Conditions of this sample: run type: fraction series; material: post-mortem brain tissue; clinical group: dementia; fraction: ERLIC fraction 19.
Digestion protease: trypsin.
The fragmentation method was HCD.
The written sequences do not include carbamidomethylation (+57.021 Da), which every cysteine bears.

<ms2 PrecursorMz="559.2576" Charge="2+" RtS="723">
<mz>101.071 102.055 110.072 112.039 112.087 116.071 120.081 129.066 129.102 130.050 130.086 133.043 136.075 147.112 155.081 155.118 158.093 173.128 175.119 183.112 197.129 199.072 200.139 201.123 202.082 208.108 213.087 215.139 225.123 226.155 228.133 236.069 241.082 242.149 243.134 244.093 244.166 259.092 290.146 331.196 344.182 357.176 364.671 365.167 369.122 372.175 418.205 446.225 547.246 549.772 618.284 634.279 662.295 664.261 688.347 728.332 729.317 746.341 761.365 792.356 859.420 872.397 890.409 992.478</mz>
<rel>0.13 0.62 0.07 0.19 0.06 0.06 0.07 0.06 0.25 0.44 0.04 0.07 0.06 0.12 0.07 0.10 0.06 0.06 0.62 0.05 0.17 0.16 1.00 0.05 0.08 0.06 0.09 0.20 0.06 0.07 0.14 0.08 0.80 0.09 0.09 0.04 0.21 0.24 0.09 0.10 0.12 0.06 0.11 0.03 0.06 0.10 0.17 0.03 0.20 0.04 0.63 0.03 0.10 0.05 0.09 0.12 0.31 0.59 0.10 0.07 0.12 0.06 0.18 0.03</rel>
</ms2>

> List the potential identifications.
{"[+42.0106]-SEIQAEQDR": "high"}

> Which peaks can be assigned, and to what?
101.071,immonium Q
102.055,a1+
112.087,immonium R-NH3
130.050,b1+
158.093,y1-NH3+
175.119,y1+
215.139,internal EI-CO
225.123,internal EI-H2O
241.082,b2-H2O+
242.149,internal IQ
243.134,internal EI
244.093,internal QD
259.092,b2+
290.146,y2+
344.182,a3+
364.671,y6-H2O++
372.175,b3+
418.205,y3+
547.246,y4+
618.284,y5+
728.332,y6-H2O+
729.317,y6-NH3+
746.341,y6+
859.420,y7+

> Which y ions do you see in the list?
y1, y2, y3, y4, y5, y6 and y7.

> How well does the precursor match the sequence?
Against the calculated m/z of 559.2596, the error is -3.7 ppm.